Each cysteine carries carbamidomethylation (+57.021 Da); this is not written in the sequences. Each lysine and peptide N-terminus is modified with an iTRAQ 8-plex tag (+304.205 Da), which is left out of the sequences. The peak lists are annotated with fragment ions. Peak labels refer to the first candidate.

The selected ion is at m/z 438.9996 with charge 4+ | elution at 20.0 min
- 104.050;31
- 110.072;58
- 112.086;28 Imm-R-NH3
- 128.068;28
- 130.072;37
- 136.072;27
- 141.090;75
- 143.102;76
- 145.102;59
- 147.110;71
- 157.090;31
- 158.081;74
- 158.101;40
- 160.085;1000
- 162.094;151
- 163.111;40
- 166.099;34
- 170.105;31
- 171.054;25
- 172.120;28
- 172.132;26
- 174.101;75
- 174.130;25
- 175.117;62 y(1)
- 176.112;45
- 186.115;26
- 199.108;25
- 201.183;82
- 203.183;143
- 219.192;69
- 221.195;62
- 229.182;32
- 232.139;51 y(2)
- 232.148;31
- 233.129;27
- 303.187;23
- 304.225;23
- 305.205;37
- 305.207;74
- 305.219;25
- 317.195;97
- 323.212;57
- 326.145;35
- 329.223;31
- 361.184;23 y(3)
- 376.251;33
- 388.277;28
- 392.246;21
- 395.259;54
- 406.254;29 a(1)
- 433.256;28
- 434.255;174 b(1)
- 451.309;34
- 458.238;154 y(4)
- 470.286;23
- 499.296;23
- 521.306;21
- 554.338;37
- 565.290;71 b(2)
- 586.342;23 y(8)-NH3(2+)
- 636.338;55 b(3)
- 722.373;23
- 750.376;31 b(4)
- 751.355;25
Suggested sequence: EMANLKPEGR
Assignment confidence: secure, 99%
Formula: C61[13C]14H129N21[15N]2O22S; Calculated monoisotopic mass: 1751.9814 Da; Precursor mass error: -6.9 ppm; Intensity explained: 17%; Bonds covered: 8 of 9; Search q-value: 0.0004; Species: Mus musculus; Precursor neutral mass: 1751.969 Da; Stretches of unproven order: L5-K6

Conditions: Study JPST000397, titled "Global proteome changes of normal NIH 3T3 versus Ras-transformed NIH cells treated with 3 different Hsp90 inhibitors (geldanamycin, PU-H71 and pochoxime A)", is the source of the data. Species: Mus musculus. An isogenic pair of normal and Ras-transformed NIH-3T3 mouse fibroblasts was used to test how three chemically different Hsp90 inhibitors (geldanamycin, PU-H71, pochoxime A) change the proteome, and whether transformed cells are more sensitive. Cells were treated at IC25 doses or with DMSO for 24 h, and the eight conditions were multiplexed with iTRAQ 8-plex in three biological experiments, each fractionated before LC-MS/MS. Recorded for this sample: material: cultured fibroblast cells; time: 24 h treatment; medium: DMEM with 10% fetal bovine serum; mixed in run: normal NIH-3T3 and Ras-transformed NIH-3T3 cells treated with vehicle (DMSO), geldanamycin, PU-H71 or pochoxime A. Digestion: trypsin. The instrument was TripleTOF 5600.